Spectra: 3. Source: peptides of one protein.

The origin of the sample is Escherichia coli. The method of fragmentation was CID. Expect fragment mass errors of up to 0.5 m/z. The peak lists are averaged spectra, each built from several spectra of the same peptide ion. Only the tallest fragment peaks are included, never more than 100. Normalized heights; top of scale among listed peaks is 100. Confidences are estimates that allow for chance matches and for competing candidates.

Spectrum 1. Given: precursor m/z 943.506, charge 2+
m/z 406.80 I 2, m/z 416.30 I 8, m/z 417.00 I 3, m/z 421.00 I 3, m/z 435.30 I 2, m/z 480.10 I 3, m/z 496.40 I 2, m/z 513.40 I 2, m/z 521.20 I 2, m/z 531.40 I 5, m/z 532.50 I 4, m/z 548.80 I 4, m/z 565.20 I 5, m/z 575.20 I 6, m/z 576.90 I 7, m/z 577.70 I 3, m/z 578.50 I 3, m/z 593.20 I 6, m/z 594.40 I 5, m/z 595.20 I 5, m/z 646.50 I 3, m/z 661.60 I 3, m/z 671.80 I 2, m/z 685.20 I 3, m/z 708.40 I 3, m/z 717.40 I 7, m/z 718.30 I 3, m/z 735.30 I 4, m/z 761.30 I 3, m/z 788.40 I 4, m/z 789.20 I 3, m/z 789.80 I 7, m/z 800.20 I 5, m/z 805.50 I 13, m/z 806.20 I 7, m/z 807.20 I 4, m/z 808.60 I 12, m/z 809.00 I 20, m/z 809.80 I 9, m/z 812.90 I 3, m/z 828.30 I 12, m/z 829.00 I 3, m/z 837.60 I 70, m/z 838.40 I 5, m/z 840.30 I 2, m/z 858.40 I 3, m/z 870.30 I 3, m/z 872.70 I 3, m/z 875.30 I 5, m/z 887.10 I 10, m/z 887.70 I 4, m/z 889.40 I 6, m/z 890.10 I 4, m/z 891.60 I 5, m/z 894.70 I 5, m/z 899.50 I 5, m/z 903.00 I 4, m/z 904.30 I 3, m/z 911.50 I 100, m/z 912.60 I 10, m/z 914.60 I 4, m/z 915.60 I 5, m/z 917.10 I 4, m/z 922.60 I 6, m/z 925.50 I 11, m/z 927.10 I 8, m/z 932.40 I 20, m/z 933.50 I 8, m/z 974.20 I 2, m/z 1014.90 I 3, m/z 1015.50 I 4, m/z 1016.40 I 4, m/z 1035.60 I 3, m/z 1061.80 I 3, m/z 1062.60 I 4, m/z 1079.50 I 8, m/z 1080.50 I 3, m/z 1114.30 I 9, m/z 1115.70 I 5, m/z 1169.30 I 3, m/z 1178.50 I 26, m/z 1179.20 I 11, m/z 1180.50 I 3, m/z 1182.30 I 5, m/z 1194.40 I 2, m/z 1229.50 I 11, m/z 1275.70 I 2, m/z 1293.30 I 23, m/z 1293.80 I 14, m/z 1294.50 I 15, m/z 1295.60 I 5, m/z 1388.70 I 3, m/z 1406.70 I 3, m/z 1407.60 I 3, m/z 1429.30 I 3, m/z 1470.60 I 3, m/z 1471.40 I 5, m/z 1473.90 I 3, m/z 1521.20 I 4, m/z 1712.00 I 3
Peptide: LVGPLIDVM[+15.9949]GSAGEDLKR (0.99)
Annotated peaks:
y3 416.30
y4-H2O 513.40
y4 531.40
b7 708.40
y6 717.40
y6 isotope 718.30
y7 788.40
y15 2+ 809.00
y16 2+ 837.60
y8-NH3 858.40
y8 875.30
y17 2+ 887.10
y9 932.40
y9 isotope 933.50
y10 1079.50
y11 1178.50
y12 1293.30
y13-H2O 1388.70
y13 1406.70
b15 1470.60
b17 1712.00

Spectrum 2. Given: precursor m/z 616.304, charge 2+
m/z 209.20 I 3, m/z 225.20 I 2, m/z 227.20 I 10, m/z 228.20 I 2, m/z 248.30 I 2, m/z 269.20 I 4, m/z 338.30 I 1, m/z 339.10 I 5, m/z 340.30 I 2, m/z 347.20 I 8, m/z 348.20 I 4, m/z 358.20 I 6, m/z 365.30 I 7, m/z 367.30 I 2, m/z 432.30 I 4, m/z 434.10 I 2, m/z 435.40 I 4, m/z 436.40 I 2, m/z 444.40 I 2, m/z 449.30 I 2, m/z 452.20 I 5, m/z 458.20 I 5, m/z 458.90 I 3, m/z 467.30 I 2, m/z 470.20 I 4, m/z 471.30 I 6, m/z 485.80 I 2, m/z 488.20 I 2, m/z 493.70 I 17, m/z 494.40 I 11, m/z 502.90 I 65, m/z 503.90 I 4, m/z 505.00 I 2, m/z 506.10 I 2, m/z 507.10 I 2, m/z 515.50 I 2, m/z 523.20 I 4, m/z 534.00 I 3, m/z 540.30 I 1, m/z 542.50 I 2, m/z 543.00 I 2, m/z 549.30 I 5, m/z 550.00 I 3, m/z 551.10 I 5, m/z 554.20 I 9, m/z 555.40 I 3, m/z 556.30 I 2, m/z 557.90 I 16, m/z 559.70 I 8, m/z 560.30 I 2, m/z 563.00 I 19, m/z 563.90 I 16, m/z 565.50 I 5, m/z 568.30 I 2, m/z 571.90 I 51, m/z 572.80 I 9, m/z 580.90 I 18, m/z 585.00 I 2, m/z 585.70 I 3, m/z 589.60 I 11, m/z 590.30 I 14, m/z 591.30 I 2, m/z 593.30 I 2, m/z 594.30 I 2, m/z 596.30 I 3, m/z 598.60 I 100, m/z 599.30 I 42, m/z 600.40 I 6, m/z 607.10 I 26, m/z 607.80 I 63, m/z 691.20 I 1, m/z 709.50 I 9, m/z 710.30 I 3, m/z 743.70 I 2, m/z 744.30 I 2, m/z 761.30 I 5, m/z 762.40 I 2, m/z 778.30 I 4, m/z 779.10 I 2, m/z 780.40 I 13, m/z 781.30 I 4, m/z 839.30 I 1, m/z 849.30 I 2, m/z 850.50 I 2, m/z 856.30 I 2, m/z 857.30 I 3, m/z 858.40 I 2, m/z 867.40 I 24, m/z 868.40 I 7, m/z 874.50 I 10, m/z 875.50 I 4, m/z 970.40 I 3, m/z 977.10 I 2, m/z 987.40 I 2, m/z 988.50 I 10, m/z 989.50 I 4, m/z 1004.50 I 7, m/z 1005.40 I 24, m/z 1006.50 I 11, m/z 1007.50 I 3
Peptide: LNHSATHLMHA (0.99)
Annotated peaks:
y2-H2O 209.20
y2 227.20
b3-H2O 347.20
y3 358.20
b3 365.30
b4 452.20
y4 471.30
y9 2+ 502.90
b5 523.20
y10 2+ 559.70
b10 2+ 571.90
y6 709.50
b7-NH3 744.30
b7 761.30
y7 780.40
y7 isotope 781.30
y8 867.40
y8 isotope 868.40
b8 874.50
b8 isotope 875.50
b9-NH3 988.50
b9-NH3 isotope 989.50
y9 1004.50
b9 1005.40
b9 isotope 1006.50

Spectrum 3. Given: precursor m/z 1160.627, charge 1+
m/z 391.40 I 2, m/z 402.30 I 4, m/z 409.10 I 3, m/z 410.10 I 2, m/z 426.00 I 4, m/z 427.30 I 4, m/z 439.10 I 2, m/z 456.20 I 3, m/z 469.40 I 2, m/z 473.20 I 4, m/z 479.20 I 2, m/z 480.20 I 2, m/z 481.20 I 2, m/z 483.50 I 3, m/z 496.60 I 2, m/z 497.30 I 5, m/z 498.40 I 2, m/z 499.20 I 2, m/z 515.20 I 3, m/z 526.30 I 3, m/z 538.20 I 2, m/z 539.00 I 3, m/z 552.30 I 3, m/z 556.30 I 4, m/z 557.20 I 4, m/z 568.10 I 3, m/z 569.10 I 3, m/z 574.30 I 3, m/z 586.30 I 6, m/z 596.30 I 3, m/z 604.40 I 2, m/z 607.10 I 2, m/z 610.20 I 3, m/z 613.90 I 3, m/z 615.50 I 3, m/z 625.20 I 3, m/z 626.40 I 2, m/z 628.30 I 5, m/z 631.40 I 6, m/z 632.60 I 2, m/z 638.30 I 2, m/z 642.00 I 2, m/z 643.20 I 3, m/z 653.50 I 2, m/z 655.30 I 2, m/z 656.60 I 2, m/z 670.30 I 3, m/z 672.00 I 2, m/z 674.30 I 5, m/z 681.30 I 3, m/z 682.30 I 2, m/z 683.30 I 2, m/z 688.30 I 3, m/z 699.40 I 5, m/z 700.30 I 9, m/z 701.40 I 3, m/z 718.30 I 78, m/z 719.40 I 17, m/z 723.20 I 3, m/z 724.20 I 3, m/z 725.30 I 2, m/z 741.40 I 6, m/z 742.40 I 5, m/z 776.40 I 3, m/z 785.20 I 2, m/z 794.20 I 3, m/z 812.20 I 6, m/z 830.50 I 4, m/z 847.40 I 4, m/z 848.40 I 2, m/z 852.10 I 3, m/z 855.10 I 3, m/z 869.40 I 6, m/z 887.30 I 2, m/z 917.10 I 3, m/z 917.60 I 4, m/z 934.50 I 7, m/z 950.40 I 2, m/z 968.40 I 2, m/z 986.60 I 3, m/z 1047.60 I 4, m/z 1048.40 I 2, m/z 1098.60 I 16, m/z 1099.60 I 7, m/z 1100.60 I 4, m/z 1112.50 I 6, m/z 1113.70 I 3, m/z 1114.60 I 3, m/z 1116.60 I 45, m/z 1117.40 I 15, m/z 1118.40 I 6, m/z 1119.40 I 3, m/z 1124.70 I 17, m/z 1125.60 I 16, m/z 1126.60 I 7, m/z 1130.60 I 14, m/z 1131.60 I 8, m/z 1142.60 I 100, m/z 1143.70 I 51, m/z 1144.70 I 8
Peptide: IISESGTAAGVR (0.99)
Annotated peaks:
y8-H2O 700.30
y8-H2O isotope 701.40
y8 718.30
y8 isotope 719.40
p-H2O 1142.60

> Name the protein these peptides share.
Alanine--tRNA ligase (alaS, P00957).

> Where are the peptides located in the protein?
LVGPLIDVMGSAGEDLKR (334-351), LNHSATHLMHA (562-572), IISESGTAAGVR (682-693).

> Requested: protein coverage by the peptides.
The peptides include 41 of the 876 residues of the protein (5%).